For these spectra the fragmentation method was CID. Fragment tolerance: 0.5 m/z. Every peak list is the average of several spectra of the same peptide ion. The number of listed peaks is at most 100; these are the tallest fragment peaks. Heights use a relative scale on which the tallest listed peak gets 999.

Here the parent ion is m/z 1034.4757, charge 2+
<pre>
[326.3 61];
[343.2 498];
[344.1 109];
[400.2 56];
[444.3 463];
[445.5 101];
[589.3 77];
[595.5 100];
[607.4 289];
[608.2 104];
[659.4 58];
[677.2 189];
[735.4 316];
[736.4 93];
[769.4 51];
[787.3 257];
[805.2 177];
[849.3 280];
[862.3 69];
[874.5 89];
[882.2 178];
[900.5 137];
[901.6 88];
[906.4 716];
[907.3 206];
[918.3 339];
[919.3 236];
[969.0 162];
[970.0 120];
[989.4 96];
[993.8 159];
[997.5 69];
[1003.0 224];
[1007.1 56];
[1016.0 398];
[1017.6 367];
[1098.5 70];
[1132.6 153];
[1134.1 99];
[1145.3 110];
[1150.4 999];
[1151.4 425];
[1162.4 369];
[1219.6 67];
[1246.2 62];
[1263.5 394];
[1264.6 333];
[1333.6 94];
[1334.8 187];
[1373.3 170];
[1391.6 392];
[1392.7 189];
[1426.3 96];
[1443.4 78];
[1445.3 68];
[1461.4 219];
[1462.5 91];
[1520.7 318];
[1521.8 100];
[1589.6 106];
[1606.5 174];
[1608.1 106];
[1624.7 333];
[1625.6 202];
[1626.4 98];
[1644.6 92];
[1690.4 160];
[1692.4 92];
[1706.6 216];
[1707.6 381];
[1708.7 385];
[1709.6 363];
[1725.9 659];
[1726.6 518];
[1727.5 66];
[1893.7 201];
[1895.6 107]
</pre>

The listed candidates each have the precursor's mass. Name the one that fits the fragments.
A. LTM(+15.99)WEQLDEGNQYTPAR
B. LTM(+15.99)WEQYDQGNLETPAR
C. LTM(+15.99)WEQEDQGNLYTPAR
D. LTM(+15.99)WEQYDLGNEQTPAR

Answer: A

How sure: near certain
Marked peaks: 1150.4 [y10] | 906.4 [y8] | 1725.9 [b14] | 343.2 [y3] | 444.3 [y4] | 1151.4 [y10 isotope] | 1263.5 [y11] | 1391.6 [y12] | 1162.4 [b9] | 918.3 [b7] | 1624.7 [b13] | 1264.6 [y11 isotope] | 1520.7 [y13] | 735.4 [y6] | 607.4 [y5] | 849.3 [y7] | 787.3 [b6-H2O] | 919.3 [b7 isotope] | 1461.4 [b12] | 1706.6 [y14] | 907.3 [y8 isotope] | 1625.6 [b13 isotope] | 1893.7 [b16] | 677.2 [b5] | 1392.7 [y12 isotope] | 805.2 [b6] | 969.0 [y16-H2O²⁺] | 900.5 [b7-H2O] | 1521.8 [y13 isotope] | 1333.6 [b11] | 736.4 [y6 isotope] | 1462.5 [b12 isotope] | 901.6 [b7-H2O isotope] | 1443.4 [b12-H2O] | 589.3 [y5-H2O] | 1219.6 [b10] | 326.3 [y3-NH3] | 659.4 [b5-H2O]